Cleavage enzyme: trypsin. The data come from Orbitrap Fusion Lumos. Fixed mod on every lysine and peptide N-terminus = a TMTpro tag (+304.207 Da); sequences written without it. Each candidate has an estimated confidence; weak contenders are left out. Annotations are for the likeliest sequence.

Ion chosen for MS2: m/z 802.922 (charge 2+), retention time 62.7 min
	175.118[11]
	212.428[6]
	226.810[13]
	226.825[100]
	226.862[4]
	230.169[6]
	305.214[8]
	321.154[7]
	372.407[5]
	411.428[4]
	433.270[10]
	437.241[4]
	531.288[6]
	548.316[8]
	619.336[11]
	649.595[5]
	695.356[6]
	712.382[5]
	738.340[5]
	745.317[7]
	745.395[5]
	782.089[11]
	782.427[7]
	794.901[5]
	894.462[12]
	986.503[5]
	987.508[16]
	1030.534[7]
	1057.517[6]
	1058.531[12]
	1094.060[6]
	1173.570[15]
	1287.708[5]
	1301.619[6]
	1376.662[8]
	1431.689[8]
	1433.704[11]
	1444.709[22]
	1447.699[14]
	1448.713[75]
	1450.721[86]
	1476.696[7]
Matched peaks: y_1 175.118 | whole tag 305.214 | y_2-NH3 321.154 | b_1 433.270 | y_4-NH3 531.288 | y_4 548.316 | b_3 619.336 | b_5 894.462 | y_7 986.503 | b_6 1057.517
Call: QGEFQYPIYR
Match probability: 0.90
Molecular formula: C69[13C]7H110N16[15N]2O20
Monoisotopic mass: 1603.8319 Da
Matched intensity: 15%
Cleavages seen: 5 of 9
Measured neutral mass: 1603.829 Da